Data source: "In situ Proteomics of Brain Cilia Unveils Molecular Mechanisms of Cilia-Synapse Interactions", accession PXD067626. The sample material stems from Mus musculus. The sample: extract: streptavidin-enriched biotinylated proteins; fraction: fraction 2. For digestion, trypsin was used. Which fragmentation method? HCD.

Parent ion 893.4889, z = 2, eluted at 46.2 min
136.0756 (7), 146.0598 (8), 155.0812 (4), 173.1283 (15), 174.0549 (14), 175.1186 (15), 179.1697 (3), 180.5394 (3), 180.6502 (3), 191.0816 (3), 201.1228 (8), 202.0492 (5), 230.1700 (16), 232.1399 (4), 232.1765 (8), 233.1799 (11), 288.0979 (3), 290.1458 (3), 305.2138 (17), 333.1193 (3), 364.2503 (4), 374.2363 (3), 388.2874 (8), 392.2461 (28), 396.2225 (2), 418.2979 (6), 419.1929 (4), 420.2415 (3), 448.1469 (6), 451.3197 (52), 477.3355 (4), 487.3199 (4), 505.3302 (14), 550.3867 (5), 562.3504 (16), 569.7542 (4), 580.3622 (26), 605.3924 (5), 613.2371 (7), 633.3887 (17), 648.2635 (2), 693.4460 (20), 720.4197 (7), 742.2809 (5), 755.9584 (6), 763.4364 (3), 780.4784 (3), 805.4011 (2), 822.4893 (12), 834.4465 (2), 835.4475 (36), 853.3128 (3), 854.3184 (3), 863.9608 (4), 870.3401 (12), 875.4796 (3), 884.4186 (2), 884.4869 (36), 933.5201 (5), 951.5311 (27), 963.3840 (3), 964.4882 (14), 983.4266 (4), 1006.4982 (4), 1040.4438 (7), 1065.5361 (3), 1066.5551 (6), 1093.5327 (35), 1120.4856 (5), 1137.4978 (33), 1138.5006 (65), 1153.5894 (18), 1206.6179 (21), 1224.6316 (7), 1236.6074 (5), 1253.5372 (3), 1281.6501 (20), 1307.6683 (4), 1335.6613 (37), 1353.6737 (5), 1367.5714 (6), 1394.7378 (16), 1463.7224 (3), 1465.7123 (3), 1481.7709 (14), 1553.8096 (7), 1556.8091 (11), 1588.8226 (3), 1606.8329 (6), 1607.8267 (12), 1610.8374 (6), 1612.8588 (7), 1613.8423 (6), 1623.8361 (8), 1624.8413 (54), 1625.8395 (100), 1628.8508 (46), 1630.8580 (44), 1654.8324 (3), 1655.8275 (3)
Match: [+304.2071]-SLGASDEEIEK[+304.2071], confident
PTMs: a TMTpro tag on the N-terminus and a TMTpro tag on K11
Formula: C64[13C]14H130N14[15N]4O28
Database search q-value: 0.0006
Taxon: Mus musculus
Peptide ends: one end was not made by the enzyme
Order not shown by the fragments: none
Identified fragments:
305.2138  whole tag
364.2503  a1
392.2461  b1
451.3197  y1
477.3355  a2
487.3199  b2-H2O
505.3302  b2
562.3504  b3
580.3622  y2
605.3924  a4
633.3887  b4
693.4460  y3
720.4197  b5
822.4893  y4
835.4475  b6
884.4869  parent-H2O²⁺
933.5201  y5-H2O
951.5311  y5
964.4882  b7
1065.5361  a8
1066.5551  y6
1093.5327  b8
1153.5894  y7
1206.6179  b9
1224.6316  y8
1281.6501  y9
1307.6683  a10
1335.6613  b10
1394.7378  y10